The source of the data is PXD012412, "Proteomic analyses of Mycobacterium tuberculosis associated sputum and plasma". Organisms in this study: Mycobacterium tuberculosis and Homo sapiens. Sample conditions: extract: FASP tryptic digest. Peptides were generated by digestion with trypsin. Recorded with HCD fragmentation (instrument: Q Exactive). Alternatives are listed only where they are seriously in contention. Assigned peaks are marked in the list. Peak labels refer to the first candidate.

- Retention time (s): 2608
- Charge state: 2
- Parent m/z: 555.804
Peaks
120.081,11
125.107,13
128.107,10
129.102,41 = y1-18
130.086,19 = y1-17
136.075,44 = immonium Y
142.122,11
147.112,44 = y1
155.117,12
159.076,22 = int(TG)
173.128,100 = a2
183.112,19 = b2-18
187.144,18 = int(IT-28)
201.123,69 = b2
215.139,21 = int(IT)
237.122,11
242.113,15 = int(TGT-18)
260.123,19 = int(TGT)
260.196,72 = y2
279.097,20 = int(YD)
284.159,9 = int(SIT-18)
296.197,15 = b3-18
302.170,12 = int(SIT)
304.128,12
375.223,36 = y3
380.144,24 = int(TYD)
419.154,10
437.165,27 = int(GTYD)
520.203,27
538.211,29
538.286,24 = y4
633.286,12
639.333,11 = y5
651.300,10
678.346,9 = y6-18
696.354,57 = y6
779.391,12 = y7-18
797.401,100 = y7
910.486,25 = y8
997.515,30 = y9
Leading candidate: LSITGTYDLK
Chance of being right: 99%
Formula: C50H83N11O17; Monoisotopic mass: 1109.5968 Da; Intensity explained: 84%; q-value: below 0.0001; Measured neutral mass: 1109.593 Da; Residues the ladder does not order: none